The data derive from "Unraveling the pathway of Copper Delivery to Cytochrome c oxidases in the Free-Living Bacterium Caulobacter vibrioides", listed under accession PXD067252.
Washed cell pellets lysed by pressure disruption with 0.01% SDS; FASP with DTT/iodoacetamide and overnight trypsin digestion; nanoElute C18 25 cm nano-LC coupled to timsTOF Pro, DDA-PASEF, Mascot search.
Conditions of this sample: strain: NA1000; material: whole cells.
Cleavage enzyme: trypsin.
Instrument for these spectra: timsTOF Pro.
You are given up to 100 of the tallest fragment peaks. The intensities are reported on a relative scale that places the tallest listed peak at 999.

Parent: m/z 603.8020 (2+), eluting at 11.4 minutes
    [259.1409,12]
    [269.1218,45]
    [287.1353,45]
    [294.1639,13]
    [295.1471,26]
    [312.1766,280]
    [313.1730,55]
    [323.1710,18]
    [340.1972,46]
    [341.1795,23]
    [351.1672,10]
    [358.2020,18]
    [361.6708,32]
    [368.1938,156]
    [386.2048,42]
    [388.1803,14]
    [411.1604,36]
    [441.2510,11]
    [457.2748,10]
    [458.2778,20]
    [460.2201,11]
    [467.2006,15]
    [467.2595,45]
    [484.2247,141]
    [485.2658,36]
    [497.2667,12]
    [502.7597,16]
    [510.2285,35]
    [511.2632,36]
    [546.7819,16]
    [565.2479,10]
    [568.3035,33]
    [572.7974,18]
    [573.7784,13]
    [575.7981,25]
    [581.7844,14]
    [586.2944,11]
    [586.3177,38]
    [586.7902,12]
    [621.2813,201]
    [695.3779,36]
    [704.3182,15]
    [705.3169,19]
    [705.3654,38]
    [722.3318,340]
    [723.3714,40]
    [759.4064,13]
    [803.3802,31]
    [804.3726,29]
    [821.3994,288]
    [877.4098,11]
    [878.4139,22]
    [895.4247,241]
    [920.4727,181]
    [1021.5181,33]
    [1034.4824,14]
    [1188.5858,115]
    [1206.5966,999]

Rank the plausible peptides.
* GGATVVTHGDHR 99%

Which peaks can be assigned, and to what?
1206.5966 = p; 722.3318 = y6; 821.3994 = y7; 312.1766 = y2; 895.4247 = b10; 621.2813 = y5; 920.4727 = y8; 368.1938 = b5-H2O; 484.2247 = y4; 467.2595 = b6-H2O; 269.1218 = b4-H2O; 287.1353 = b4; 386.2048 = b5; 723.3714 = b8; 705.3654 = b8-H2O; 586.3177 = b7; 411.1604 = internal THGD; 485.2658 = b6; 695.3779 = a8; 511.2632 = y9²⁺; 568.3035 = b7-H2O; 1021.5181 = y9; 361.6708 = y6²⁺; 803.3802 = y7-H2O; 804.3726 = y7-NH3; 295.1471 = y2-NH3; 705.3169 = y6-NH3; 546.7819 = y10²⁺; 467.2006 = y4-NH3; 704.3182 = y6-H2O; 259.1409 = a4; 877.4098 = b10-H2O; 457.2748 = a6

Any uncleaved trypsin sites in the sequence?
There are none.

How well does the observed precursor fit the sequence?
The calculated m/z is 603.8023, so the error is -0.6 ppm.